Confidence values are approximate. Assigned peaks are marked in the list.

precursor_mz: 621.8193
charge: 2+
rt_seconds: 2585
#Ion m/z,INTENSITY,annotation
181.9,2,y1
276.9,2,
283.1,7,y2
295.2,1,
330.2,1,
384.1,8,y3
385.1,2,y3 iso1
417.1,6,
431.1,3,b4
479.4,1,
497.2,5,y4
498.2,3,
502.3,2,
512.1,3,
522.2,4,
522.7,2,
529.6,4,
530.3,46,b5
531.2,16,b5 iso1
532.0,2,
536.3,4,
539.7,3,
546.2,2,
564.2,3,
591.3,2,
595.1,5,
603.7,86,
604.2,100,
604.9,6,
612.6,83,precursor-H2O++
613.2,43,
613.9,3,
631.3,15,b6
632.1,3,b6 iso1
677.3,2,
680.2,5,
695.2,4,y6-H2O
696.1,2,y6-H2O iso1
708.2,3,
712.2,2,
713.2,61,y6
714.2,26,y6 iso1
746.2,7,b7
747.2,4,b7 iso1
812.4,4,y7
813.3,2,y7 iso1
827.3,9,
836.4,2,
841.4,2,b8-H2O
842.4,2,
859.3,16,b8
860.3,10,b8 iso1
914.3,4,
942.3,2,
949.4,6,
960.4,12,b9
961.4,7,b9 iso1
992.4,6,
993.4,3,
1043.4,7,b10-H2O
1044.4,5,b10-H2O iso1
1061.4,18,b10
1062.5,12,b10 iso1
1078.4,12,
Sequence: LTCLVTDLTTY
Chance of being right: 0.99
Mods: none
Monoisotopic mass: 1241.6213 Da
Precursor mass error: +2.2 ppm
Share of listed intensity explained: 53%
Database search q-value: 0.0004
Cleavage: one end was not made by the enzyme

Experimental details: Biological source: Homo sapiens. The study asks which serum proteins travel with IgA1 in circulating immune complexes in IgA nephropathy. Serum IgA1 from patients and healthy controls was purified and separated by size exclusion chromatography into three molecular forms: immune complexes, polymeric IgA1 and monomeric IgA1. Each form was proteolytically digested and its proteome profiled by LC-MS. The protease here was trypsin. Instrument used: LTQ Orbitrap Velos. Fragment tolerance: 0.5 m/z.